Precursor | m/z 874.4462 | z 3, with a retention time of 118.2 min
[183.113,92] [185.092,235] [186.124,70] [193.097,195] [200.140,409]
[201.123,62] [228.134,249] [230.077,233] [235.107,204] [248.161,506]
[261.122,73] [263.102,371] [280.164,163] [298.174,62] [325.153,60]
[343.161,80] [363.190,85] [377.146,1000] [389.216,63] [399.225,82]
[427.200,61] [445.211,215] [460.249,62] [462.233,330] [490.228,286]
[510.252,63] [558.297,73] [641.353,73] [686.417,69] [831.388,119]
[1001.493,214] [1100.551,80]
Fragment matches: y(2) 248.161, y(3) 363.190, y(4) 510.252, y(7) 831.388, y(9) 1001.493, y(10) 1100.551, b(2) 263.102, b(3) 377.146, b(4) 490.228, a(2) 235.107, a(4) 462.233, int(SI-18) 183.113, int(PS) 185.092, int(GK) 186.124, int(NI-28) 200.140, int(SI) 201.123, int(NI) 228.134, int(DN) 230.077, int(IPS-18) 280.164, int(IPS) 298.174, int(DNI) 343.161, int(PSIT) 399.225
Hits: {"FDNIIPSITGGKYDVGLSSFFDTK": "90%"}
Modified residues: none; Molecular formula: C121H181N27O38; Calculated monoisotopic mass: 2620.3061 Da; Explained intensity: 84%; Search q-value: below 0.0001; Order not fixed by the main ion series: F1-D2, I5-D14, G16-L17, S18-F20, T23-K24

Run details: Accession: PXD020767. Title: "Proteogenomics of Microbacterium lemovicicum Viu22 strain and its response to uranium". The biological material was derived from Microbacterium sp. LEw-1055. Recorded for this sample: strain: Viu22. The protein sample was treated with trypsin for digestion. Recorded on Q Exactive HF.